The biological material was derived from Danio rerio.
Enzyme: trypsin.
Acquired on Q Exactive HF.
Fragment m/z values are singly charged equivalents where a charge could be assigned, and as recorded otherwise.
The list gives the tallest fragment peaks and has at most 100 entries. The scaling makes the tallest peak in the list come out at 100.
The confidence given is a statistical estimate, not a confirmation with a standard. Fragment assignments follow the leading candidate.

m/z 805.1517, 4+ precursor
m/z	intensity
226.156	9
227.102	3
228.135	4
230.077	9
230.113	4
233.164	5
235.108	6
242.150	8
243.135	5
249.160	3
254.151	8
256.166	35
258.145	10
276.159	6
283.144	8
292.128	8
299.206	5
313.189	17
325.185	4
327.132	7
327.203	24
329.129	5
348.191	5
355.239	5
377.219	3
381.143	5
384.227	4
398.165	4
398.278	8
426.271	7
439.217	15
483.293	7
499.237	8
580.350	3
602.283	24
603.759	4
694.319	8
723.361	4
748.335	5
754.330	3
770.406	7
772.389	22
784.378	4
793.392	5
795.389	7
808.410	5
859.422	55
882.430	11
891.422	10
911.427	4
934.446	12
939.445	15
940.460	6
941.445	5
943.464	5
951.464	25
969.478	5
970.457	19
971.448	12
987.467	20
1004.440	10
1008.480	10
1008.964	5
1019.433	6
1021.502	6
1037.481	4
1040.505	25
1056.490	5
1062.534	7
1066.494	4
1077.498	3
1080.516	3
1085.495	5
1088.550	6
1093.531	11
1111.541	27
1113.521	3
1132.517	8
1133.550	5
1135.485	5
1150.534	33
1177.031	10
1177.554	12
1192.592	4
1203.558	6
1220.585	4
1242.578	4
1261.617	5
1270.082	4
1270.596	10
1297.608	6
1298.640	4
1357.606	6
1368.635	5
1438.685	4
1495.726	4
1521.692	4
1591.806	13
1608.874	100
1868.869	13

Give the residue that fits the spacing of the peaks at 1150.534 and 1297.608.
The distance between the peaks is 147.074, which fits the residue mass of phenylalanine (F), 147.068.

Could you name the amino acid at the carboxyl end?
Lysine, written K.

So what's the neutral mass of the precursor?
M = (m/z − 1.00728) × 4 = 3216.578 Da.

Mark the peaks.
276.16 (y2 +EK); 439.22 (y3 +Y); 602.28 (y4 +Y); 772.39 (y6 +GI); 859.42 (y7 +S); 987.47 (y8 +Q); 1150.53 (y9 +Y); 1297.61 (y10 +F); 1177.03 (y20^2); 1270.08 (y22^2 +SV); 256.17 (b3 +AIA); 327.20 (b4 +A); 426.27 (b5 +V); 483.29 (b6 +G); 580.35 (b7 +P); 258.15 (y2-H2O); 969.48 (y8-H2O); 970.46 (y8-NH3); 1132.52 (y9-H2O); 299.21 (a4); 398.28 (a5); 228.14 (internal AVG); 242.15 (internal AAV); 254.15 (internal VGP); 325.19 (internal AVGP)

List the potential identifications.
{"AIAAVGPVSVAIDAGHESFQFYQSGIYYEK": "near certain"}

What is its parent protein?
Cathepsin La isoform X1 (ctsla, A0A8M2BCJ2), residues 277 to 306.

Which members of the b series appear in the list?
b3, b4, b5, b6 and b7.